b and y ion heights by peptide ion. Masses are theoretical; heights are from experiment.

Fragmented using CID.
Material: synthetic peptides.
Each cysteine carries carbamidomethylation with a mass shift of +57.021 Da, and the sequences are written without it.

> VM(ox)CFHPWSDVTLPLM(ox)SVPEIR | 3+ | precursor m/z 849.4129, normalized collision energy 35
288.203 ... 9 "y2"
417.246 ... 2 "y3"
424.221 ... 1 "y7++"
480.763 ... 2 "y8++"
487.704 ... 1 "b7++"
514.298 ... 70 "y4"
529.289 ... 77 "y9++"
554.210 ... 1 "b4"
585.831 ... 14 "y10++"
588.734 ... 5 "b9++"
613.367 ... 8 "y5"
636.355 ... 4 "y11++"
638.268 ... 4 "b10++"
685.889 ... 4 "y12++"
688.792 ... 16 "b11++"
691.269 ... 5 "b5"
700.399 ... 22 "y6"
743.403 ... 5 "y13++"
745.334 ... 41 "b12++"
786.919 ... 3 "y14++"
788.322 ... 3 "b6"
793.860 ... 10 "b13++"
879.958 ... 2 "y15++"
923.920 ... 14 "b15++"
928.485 ... 4 "y16++"
960.518 ... 10 "y8"
967.436 ... 10 "b16++"
974.401 ... 2 "b7"
997.014 ... 4 "y17++"
1016.970 ... 55 "b17++"
1057.571 ... 100 "y9"
1061.433 ... 2 "b8"
1065.496 ... 4 "b18++"
1070.548 ... 2 "y18++"
1130.018 ... 3 "b19++"
1150.564 ... 3 "y19++"
1170.655 ... 6 "y10"
1176.460 ... 3 "b9"
1186.560 ... 11 "b20++"
1271.703 ... 4 "y11"
1275.529 ... 5 "b10"
1376.576 ... 5 "b11"
1489.660 ... 33 "b12"

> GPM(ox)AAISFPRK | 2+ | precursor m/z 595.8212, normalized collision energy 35
302.117 ... 6 "b3"
303.214 ... 2 "y2"
317.687 ... 1 "y5++"
373.154 ... 12 "b4"
374.229 ... 2 "y6++"
400.267 ... 28 "y3"
444.191 ... 37 "b5"
445.266 ... 16 "y8++"
518.784 ... 10 "y9++"
522.768 ... 8 "b10++"
547.335 ... 41 "y4"
557.275 ... 39 "b6"
567.310 ... 33 "y10++"
634.367 ... 100 "y5"
644.307 ... 13 "b7"
747.451 ... 75 "y6"
791.376 ... 9 "b8"
818.488 ... 40 "y7"
888.428 ... 3 "b9"
889.525 ... 34 "y8"
1036.561 ... 6 "y9"
1044.530 ... 6 "b10"

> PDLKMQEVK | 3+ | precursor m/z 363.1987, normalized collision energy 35
147.113 ... 15 "y1"
213.087 ... 19 "b2"
227.637 ... 3 "b4++"
246.181 ... 59 "y2"
252.145 ... 2 "y4++"
293.157 ... 5 "b5++"
317.665 ... 8 "y5++"
326.171 ... 11 "b3"
357.186 ... 53 "b6++"
375.224 ... 5 "y3"
381.713 ... 17 "y6++"
421.707 ... 28 "b7++"
438.255 ... 92 "y7++"
454.266 ... 5 "b4"
471.242 ... 26 "b8++"
495.768 ... 100 "y8++"
503.282 ... 10 "y4"
585.307 ... 1 "b5"
634.323 ... 22 "y5"
713.365 ... 3 "b6"
762.418 ... 5 "y6"
842.408 ... 3 "b7"

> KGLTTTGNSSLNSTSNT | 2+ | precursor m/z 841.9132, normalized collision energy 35
299.208 ... 3 "b3"
321.140 ... 6 "y3"
400.255 ... 8 "b4"
422.188 ... 11 "y4"
474.243 ... 3 "b10++"
501.303 ... 12 "b5"
509.220 ... 11 "y5"
587.807 ... 6 "b12++"
602.351 ... 22 "b6"
623.263 ... 25 "y6"
631.323 ... 6 "b13++"
659.372 ... 14 "b7"
681.847 ... 8 "b14++"
725.363 ... 14 "b15++"
736.347 ... 27 "y7"
773.415 ... 100 "b8"
782.384 ... 98 "b16++"
823.379 ... 81 "y8"
860.447 ... 30 "b9"
910.411 ... 14 "y9"
947.479 ... 36 "b10"
1024.454 ... 8 "y10"
1060.563 ... 86 "b11"
1081.476 ... 19 "y11"
1174.606 ... 64 "b12"
1182.523 ... 14 "y12"
1261.638 ... 53 "b13"
1283.571 ... 9 "y13"
1362.686 ... 59 "b14"
1384.619 ... 6 "y14"
1449.718 ... 31 "b15"

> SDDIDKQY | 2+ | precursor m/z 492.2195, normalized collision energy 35
182.081 ... 52 "y1"
203.066 ... 28 "b2"
310.140 ... 11 "y2"
318.093 ... 41 "b3"
391.190 ... 6 "y6++"
401.682 ... 14 "b7++"
431.177 ... 26 "b4"
438.235 ... 15 "y3"
448.703 ... 3 "y7++"
546.204 ... 33 "b5"
553.262 ... 72 "y4"
666.346 ... 24 "y5"
674.299 ... 22 "b6"
781.373 ... 51 "y6"
802.358 ... 100 "b7"
896.400 ... 1 "y7"

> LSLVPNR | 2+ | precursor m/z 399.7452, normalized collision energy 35
201.123 ... 24 "b2"
299.687 ... 11 "y5++"
314.207 ... 12 "b3"
343.203 ... 2 "y6++"
386.215 ... 100 "y3"
413.276 ... 40 "b4"
485.283 ... 28 "y4"
598.367 ... 60 "y5"
685.399 ... 8 "y6"

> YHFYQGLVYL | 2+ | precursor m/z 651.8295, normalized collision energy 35
295.165 ... 53 "y2"
301.130 ... 1 "b2"
394.234 ... 8 "y3"
448.198 ... 2 "b3"
455.216 ... 3 "b7++"
504.751 ... 24 "b8++"
564.339 ... 6 "y5"
586.282 ... 50 "b9++"
611.261 ... 4 "b4"
692.398 ... 3 "y6"
739.320 ... 8 "b5"
796.341 ... 2 "b6"
855.461 ... 1 "y7"
909.425 ... 25 "b7"
1008.494 ... 100 "b8"
1171.557 ... 6 "b9"

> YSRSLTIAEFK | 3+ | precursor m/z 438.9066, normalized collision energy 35
147.113 ... 1 "y1"
247.634 ... 5 "y4++"
251.103 ... 2 "b2"
294.181 ... 37 "y2"
304.164 ... 39 "b5++"
354.687 ... 36 "b6++"
407.204 ... 4 "b3"
411.229 ... 18 "b7++"
423.224 ... 16 "y3"
446.748 ... 3 "b8++"
454.758 ... 1 "y8++"
494.261 ... 100 "y4"
511.269 ... 12 "b9++"
532.809 ... 10 "y9++"
576.325 ... 27 "y10++"
584.803 ... 1 "b10++"
607.345 ... 62 "y5"
708.393 ... 48 "y6"
821.477 ... 6 "y7"
908.509 ... 2 "y8"

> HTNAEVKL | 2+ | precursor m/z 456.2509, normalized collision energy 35
132.102 ... 4 "y1"
239.114 ... 14 "b2"
260.197 ... 23 "y2"
353.157 ... 1 "b3"
359.265 ... 70 "y3"
387.721 ... 2 "y7++"
390.704 ... 38 "b7++"
424.194 ... 16 "b4"
488.308 ... 1 "y4"
553.237 ... 80 "b5"
559.345 ... 2 "y5"
652.305 ... 100 "b6"
673.388 ... 17 "y6"
774.436 ... 18 "y7"
780.400 ... 37 "b7"

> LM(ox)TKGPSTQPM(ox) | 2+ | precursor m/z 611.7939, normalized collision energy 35
261.127 ... 7 "b2"
263.106 ... 86 "y2"
362.174 ... 3 "b3"
391.165 ... 5 "y3"
480.745 ... 1 "b9++"
490.269 ... 3 "b4"
492.212 ... 2 "y4"
529.271 ... 11 "b10++"
547.291 ... 4 "b5"
555.252 ... 3 "y10++"
644.344 ... 1 "b6"
676.297 ... 5 "y6"
731.376 ... 5 "b7"
733.319 ... 13 "y7"
832.423 ... 11 "b8"
861.413 ... 4 "y8"
960.482 ... 100 "b9"
962.461 ... 20 "y9"
1057.535 ... 4 "b10"

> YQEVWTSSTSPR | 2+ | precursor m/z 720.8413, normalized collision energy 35
272.172 ... 9 "y2"
292.129 ... 22 "b2"
359.204 ... 12 "y3"
421.172 ... 22 "b3"
460.251 ... 7 "y4"
461.225 ... 2 "y8++"
520.240 ... 30 "b4"
547.283 ... 13 "y5"
634.315 ... 29 "y6"
639.310 ... 2 "y11++"
706.320 ... 21 "b5"
735.363 ... 47 "y7"
807.367 ... 12 "b6"
894.399 ... 5 "b7"
921.442 ... 100 "y8"
981.431 ... 4 "b8"
1020.511 ... 32 "y9"
1082.479 ... 5 "b9"
1149.553 ... 53 "y10"
1169.511 ... 6 "b10"

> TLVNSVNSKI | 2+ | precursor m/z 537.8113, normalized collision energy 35
215.139 ... 52 "b2"
260.197 ... 12 "y2"
280.674 ... 2 "y5++"
314.207 ... 22 "b3"
347.229 ... 15 "y3"
381.211 ... 5 "y7++"
428.250 ... 12 "b4"
430.745 ... 20 "y8++"
461.272 ... 22 "y4"
472.264 ... 90 "b9++"
487.287 ... 5 "y9++"
515.282 ... 32 "b5"
560.340 ... 15 "y5"
614.351 ... 12 "b6"
647.372 ... 20 "y6"
728.394 ... 5 "b7"
761.415 ... 75 "y7"
815.426 ... 18 "b8"
860.484 ... 100 "y8"
943.521 ... 27 "b9"

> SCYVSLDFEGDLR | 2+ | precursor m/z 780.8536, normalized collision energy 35
248.070 ... 11 "b2"
288.203 ... 13 "y2"
403.230 ... 6 "y3"
411.133 ... 34 "b3"
426.198 ... 1 "y7++"
460.251 ... 29 "y4"
482.740 ... 14 "y8++"
510.202 ... 30 "b4"
526.256 ... 1 "y9++"
575.791 ... 1 "y10++"
589.294 ... 23 "y5"
597.234 ... 14 "b5"
657.322 ... 10 "y11++"
710.318 ... 20 "b6"
736.362 ... 41 "y6"
737.338 ... 23 "y12++"
825.345 ... 14 "b7"
851.389 ... 73 "y7"
964.473 ... 30 "y8"
972.413 ... 9 "b8"
1051.505 ... 100 "y9"
1101.456 ... 14 "b9"
1150.574 ... 30 "y10"
1158.477 ... 6 "b10"
1273.504 ... 7 "b11"
1313.637 ... 24 "y11"
1386.588 ... 6 "b12"

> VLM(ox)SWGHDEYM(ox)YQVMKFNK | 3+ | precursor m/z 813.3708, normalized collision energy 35
360.195 ... 4 "b3"
408.224 ... 12 "y3"
447.227 ... 4 "b4"
471.711 ... 4 "b8++"
529.279 ... 8 "y8++"
536.319 ... 12 "y4"
602.796 ... 8 "y9++"
617.763 ... 12 "b10++"
633.307 ... 8 "b5"
667.360 ... 33 "y5"
684.328 ... 29 "y10++"
690.328 ... 8 "b6"
691.281 ... 29 "b11++"
748.849 ... 21 "y11++"
766.428 ... 25 "y6"
772.813 ... 25 "b12++"
806.363 ... 12 "y12++"
827.387 ... 4 "b7"
836.842 ... 8 "b13++"
874.892 ... 17 "y13++"
886.376 ... 12 "b14++"
894.487 ... 17 "y7"
903.403 ... 71 "y14++"
942.414 ... 4 "b8"
951.897 ... 8 "b15++"
996.443 ... 46 "y15++"
1015.944 ... 8 "b16++"
1039.959 ... 88 "y16++"
1057.550 ... 17 "y8"
1071.456 ... 8 "b9"
1089.478 ... 17 "b17++"
1113.476 ... 100 "y17++"
1146.500 ... 25 "b18++"
1234.520 ... 8 "b10"
1381.555 ... 8 "b11"
1496.691 ... 8 "y11"